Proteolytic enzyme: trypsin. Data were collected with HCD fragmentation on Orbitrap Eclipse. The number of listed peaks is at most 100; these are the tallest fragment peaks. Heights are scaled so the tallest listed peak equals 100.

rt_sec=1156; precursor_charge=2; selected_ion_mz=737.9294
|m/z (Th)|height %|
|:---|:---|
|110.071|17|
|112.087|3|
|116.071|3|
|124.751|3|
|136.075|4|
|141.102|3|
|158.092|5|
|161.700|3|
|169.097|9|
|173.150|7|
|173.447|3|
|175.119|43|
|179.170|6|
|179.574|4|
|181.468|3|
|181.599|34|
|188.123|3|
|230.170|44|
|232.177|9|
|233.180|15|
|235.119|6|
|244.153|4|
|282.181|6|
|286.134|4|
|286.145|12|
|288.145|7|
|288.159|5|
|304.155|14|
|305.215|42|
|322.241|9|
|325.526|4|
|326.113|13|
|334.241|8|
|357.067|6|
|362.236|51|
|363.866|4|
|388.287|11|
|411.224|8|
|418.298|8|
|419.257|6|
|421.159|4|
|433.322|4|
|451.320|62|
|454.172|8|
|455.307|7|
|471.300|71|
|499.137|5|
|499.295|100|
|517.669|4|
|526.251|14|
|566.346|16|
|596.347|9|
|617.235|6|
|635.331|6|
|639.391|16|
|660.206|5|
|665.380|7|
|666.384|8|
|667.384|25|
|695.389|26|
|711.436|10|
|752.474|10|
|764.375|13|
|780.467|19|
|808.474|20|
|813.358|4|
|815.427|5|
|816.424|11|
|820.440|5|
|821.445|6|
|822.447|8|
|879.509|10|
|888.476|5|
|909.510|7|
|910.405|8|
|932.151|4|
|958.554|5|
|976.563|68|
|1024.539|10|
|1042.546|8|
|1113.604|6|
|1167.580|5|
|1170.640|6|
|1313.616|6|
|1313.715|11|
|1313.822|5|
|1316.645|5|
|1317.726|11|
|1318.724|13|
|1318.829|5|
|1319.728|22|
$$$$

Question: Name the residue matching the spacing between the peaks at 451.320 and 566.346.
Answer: The gap amounts to 115.026; the matching residue is aspartate (D) at residue mass 115.027.

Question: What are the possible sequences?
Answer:
#1 [TMTpro]-GHPALEDK[TMTpro] (confidence 0.99)

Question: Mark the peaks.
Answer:
- 451.320: y1
- 566.346: y2
- 695.389: y3
- 808.474: y4
- 879.509: y5
- 976.563: y6
- 362.236: b1
- 499.295: b2
- 596.347: b3
- 667.384: b4
- 780.467: b5
- 909.510: b6
- 1024.539: b7
- 958.554: y6-H2O
- 334.241: a1
- 471.300: a2
- 639.391: a4
- 752.474: a5
- 141.102: int(PA-CO)
- 169.097: int(PA)
- 235.119: int(HP)
- 282.181: int(PAL)
- 411.224: int(PALE)
- 526.251: int(PALED)
- 110.071: Imm-H
- 305.215: tag ion